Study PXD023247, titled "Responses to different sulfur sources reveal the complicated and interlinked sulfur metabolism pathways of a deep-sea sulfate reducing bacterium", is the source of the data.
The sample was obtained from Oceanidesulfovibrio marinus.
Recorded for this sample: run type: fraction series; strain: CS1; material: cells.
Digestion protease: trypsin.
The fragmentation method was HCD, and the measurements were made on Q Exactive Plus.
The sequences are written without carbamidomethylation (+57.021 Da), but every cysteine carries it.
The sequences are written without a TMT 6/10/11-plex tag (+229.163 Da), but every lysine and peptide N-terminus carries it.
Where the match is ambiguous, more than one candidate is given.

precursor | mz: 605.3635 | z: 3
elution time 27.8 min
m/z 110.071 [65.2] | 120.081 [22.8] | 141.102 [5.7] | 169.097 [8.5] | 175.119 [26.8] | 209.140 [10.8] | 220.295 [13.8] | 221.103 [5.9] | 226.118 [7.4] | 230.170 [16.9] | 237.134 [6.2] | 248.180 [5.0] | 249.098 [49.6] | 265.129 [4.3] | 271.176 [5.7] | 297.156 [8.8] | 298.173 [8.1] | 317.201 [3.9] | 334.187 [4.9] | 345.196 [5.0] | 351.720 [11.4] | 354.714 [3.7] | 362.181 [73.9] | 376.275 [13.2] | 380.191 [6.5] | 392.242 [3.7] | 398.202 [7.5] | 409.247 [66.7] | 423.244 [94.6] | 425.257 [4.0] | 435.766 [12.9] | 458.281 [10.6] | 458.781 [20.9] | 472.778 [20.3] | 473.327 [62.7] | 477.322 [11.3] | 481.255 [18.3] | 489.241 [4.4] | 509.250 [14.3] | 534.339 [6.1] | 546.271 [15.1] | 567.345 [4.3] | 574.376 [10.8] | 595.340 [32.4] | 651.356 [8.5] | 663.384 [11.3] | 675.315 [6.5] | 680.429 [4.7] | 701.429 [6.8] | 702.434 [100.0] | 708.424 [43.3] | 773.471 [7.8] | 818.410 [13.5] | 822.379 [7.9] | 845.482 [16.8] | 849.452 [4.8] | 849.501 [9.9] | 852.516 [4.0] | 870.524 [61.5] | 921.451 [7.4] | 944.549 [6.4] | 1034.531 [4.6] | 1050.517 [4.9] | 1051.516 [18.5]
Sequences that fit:
* DIHIHVPAGATPK 0.99
Modifications: only the fixed ones
Bonds covered: 11 of 12
From protein: Lon protease (lon, A0A6P1ZFG2)
Precursor neutral mass: 1813.069 Da
Stretches of unproven order: G9-A10
Peaks accounted for: imm H = 110.071, internal-PA-CO = 141.102, internal-PA = 169.097, internal-HV-CO = 209.140, internal-PAG = 226.118, cleaved tag = 230.170, internal-HV = 237.134, internal-PAGA = 297.156, b3++ = 298.173, a1 = 317.201, internal-HVP = 334.187, b1 = 345.196, y5++ = 351.720, b4++ = 354.714, y1 = 376.275, internal-PAGAT = 398.202, b5++ = 423.244, y7++ = 435.766, b2 = 458.281, b6++ = 472.778, y2 = 473.327, a3 = 567.345, y3 = 574.376, b3 = 595.340, a4 = 680.429, y5 = 702.434, b4 = 708.424, y6 = 773.471, b5 = 845.482, y7-H2O = 852.516, y7 = 870.524, b6 = 944.549
Probable co-eluting peptide: SGGDEFVLR (2+, m/z 604.83): y1 = 175.119, y4 = 534.339, b4 = 546.271, y5 = 663.384, b5 = 675.315, b6 = 822.379, b7 = 921.451, b8 = 1034.531